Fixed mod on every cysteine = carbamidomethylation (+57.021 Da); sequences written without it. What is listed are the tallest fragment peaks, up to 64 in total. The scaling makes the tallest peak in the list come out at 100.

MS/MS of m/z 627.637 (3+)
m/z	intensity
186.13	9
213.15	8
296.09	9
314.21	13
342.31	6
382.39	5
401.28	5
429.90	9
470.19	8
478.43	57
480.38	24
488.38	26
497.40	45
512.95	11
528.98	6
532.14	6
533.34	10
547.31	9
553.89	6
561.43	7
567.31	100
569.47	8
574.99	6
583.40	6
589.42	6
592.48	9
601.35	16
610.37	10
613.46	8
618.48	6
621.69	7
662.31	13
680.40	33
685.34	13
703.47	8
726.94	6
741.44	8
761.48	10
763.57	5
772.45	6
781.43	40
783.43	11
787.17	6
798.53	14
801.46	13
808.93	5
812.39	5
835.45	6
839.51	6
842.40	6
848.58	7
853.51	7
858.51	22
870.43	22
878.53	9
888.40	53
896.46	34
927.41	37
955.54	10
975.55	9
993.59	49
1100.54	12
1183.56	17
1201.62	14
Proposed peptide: GQGVKN[+0.9840]DTSPDTISYAAR (confidence 90%)
Modifications: deamidation on N6; Calculated mass: 1879.8912 Da; Intensity explained: 63%; Bonds covered: 11 of 17; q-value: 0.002; Order taken from the database: G1-Q2, N6-T8, Y15-R18
Marked peaks: 567.31: y5, 888.40: b9, 993.59: y9, 497.40: y9^2, 781.43: y7, 896.46: y8, 680.40: y6, 488.38: y9-H2O^2, 480.38: y4, 870.43: b9-H2O, 1183.56: b12-H2O, 601.35: b12^2, 1201.62: b12, 662.31: y6-H2O, 801.46: b8, 314.21: a4, 1100.54: b11, 761.48: y14-H2O^2, 878.53: y8-H2O, 975.55: y9-H2O, 547.31: y15^3, 186.13: b2, 592.48: b12-H2O^2, 470.19: b5, 848.58: y16^2, 621.69: p-H2O^3, 839.51: y16-H2O^2, 342.31: b4, 401.28: b8^2

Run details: Sample details: run type: fraction series; organism: Candidatus Nanohaloarchaeum antarcticus with Halorubrum lacusprofundi (enrichment co-culture); material: cells (whole cell protein extract); extract: SDS-PAGE gel slice, in-gel trypsin digest; fraction: gel slice below 52 kDa. The protease here was trypsin. Measured on Orbitrap Fusion Lumos. Fragment masses are of low resolution, good to about 0.5 m/z.